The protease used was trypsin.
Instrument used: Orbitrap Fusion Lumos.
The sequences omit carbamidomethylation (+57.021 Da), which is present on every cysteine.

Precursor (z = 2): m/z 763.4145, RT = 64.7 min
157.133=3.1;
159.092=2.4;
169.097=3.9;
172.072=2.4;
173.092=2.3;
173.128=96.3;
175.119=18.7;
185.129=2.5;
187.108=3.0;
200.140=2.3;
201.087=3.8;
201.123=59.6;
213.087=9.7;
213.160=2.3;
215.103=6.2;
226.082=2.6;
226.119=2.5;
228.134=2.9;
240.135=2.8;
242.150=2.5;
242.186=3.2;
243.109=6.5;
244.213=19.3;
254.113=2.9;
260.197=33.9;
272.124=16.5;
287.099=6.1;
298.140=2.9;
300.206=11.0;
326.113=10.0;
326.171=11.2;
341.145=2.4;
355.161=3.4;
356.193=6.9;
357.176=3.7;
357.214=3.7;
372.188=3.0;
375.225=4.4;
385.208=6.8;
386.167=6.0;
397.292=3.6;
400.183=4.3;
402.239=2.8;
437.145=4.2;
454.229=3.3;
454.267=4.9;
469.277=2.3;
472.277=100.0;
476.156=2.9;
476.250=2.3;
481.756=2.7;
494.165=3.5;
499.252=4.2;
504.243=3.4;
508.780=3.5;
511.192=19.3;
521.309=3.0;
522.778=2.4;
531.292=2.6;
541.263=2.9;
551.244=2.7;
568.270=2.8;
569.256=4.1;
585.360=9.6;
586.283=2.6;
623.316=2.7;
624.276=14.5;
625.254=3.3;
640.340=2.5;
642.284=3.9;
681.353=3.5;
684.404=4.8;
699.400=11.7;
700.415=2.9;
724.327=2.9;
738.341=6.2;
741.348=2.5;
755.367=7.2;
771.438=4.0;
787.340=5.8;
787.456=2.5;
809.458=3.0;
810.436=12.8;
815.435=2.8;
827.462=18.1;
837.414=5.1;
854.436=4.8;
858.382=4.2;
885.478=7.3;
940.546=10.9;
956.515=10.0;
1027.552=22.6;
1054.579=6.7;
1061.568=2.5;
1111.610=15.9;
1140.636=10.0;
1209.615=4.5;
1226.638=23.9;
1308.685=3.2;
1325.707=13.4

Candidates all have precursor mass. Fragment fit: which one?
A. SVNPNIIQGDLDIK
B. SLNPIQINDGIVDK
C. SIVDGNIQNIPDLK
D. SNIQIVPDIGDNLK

SIVDGNIQNIPDLK, option C.

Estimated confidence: 0.99
Ions assigned: {"internal-GN": 172.072, "a2+": 173.128, "internal-VD-CO": 187.108, "internal-NI-CO": 200.140, "b2+": 201.123, "internal-PD": 213.087, "internal-IV": 213.160, "internal-VD": 215.103, "internal-NI": 228.134, "internal-IQ": 242.150, "y2-H2O+": 242.186, "internal-QN": 243.109, "y2+": 260.197, "internal-VDG": 272.124, "internal-DGN": 287.099, "internal-IPD": 326.171, "internal-NIQ": 356.193, "y3-H2O+": 357.214, "y3+": 375.225, "internal-IVDG": 385.208, "internal-VDGN": 386.167, "internal-DGNI": 400.183, "b5-H2O+": 454.229, "y4-H2O+": 454.267, "internal-IQNI": 469.277, "y4+": 472.277, "b6-H2O+": 568.270, "b6-NH3+": 569.256, "y5+": 585.360, "b6+": 586.283, "b7-H2O+": 681.353, "y6+": 699.400, "y7-H2O+": 809.458, "y7-NH3+": 810.436, "y7+": 827.462, "y8+": 940.546, "y10+": 1111.610, "y11-NH3+": 1209.615, "y11+": 1226.638, "y12-NH3+": 1308.685, "y12+": 1325.707}